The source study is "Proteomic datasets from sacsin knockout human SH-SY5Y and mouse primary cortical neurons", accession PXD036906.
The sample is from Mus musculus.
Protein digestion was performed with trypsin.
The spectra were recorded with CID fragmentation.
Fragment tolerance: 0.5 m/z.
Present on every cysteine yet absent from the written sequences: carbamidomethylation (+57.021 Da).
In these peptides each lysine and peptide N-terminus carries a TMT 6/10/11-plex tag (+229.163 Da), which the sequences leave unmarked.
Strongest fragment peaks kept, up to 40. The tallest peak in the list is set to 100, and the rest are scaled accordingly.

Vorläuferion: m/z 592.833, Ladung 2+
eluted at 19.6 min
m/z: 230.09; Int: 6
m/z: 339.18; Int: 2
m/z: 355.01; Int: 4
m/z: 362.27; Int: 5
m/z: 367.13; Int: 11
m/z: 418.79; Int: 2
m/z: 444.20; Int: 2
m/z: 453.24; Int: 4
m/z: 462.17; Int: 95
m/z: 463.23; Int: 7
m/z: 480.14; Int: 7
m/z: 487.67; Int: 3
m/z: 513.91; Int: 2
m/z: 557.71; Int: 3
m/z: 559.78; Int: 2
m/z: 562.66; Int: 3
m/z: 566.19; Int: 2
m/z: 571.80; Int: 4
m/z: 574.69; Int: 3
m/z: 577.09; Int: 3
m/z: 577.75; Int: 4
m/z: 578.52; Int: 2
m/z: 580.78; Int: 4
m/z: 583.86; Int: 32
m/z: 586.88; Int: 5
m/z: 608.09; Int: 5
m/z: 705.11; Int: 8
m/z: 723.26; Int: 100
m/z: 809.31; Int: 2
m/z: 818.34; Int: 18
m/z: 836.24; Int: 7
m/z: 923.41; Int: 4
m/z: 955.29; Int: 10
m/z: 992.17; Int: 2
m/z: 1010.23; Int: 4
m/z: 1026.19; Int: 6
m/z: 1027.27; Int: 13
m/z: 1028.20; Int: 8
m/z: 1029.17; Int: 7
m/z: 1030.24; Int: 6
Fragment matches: y4 = 462.17, y5 = 577.09, y6 = 705.11, y7 = 818.34, b1 = 367.13, b2 = 480.14, b4 = 723.26, b5 = 836.24, b6 = 923.41, y4-H2O = 444.20, a1 = 339.18, precursor-H2O^2 = 583.86, y4 isotope = 463.23
Sequence: HLQDLSSR
Certainty: near certain, 99%
Molecular formula: C47[13C]4H86N15[15N]O16
Monoisotopic mass: 1183.6512 Da
Share of listed intensity explained: 71%
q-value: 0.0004
From protein: Alpha-2-macroglobulin receptor-associated protein (Lrpap1, P55302)
Protein positions: 344-351
Protein's organism: Mus musculus
Order not shown by the fragments: S7-R8